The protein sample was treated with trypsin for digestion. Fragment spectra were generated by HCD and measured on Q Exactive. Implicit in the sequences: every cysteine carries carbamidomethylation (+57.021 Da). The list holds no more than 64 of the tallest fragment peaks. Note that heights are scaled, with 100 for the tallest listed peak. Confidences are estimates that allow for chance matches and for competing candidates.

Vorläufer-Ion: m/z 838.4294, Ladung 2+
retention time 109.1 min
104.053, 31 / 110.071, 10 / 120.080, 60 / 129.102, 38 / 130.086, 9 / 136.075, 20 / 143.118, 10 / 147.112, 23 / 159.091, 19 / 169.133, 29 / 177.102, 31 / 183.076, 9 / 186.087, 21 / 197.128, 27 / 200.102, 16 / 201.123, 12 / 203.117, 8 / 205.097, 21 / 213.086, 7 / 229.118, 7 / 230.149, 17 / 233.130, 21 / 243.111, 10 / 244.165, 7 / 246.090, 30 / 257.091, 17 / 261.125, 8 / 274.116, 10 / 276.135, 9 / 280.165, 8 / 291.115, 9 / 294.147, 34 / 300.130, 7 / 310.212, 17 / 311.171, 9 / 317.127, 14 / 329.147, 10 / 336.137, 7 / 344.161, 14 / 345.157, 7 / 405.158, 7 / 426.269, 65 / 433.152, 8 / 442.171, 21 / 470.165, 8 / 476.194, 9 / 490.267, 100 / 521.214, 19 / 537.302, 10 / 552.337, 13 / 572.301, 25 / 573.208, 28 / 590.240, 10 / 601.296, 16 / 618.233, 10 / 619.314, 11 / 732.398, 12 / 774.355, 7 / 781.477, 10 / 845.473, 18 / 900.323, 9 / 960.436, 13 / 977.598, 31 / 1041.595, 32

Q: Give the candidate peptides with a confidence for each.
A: GFMNANPVLLEPVM(ox)K
Estimated confidence: 99%

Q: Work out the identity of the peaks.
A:
490.267,y4
426.269,y4-CH4SO
120.080,imm. F
129.102,y1-H2O
294.147,y2
1041.595,y9
104.053,imm. M
977.598,y9-CH4SO
177.102,a2
147.112,y1
205.097,b2
521.214,b5
845.473,y7
230.149,y2-CH4SO
310.212,int. PVL
601.296,y5-H2O
344.161,int. PVM(ox)
317.127,int. MNA
552.337,int. PVLLE
732.398,y6
619.314,y5
781.477,y7-CH4SO
618.233,b6-NH3
276.135,y2-H2O
130.086,y1-NH3
311.171,int. NPV
433.152,b4-NH3
336.137,b3
300.130,int. NAN

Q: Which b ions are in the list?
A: b2, b3 and b5.

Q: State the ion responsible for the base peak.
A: For m/z 490.267, the assignment is y4: the last 4 residues (PVMK), charge 1+.

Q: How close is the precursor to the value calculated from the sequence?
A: Error in ppm: -1.8 (calculated m/z 838.4309).